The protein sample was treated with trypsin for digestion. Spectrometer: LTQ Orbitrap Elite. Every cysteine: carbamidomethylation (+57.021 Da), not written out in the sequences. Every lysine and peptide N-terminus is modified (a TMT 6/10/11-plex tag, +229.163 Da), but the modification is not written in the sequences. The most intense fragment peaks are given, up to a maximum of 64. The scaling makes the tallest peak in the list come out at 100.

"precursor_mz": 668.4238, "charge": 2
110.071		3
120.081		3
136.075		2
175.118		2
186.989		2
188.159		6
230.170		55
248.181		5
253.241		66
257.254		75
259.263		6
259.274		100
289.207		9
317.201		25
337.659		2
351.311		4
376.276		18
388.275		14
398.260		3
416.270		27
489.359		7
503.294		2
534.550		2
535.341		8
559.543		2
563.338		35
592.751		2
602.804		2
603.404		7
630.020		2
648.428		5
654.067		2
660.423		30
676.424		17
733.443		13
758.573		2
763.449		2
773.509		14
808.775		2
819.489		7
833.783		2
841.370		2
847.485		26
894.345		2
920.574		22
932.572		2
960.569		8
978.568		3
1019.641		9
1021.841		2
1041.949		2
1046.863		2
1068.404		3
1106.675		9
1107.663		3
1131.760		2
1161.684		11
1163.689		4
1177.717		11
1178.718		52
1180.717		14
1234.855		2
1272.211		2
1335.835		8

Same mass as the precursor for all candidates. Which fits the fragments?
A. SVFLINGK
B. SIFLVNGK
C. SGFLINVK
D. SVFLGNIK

Answer: D (SVFLGNIK). b and y ion matches: 10 for A, 4 for B, 4 for C and 14 for D.

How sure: secure, 99%
Assignments: {"230.170": "intact tag", "563.338": "b3", "660.423": "y4", "416.270": "b2", "847.485": "b6", "317.201": "b1", "920.574": "y6", "376.276": "y1", "676.424": "b4", "773.509": "y5", "388.275": "a2", "733.443": "b5", "1019.641": "y7", "289.207": "a1", "535.341": "a3", "1335.835": "p", "960.569": "b7", "489.359": "y2", "819.489": "a6", "603.404": "y3", "648.428": "a4", "398.260": "b2-H2O", "120.081": "imm(F)", "932.572": "a7"}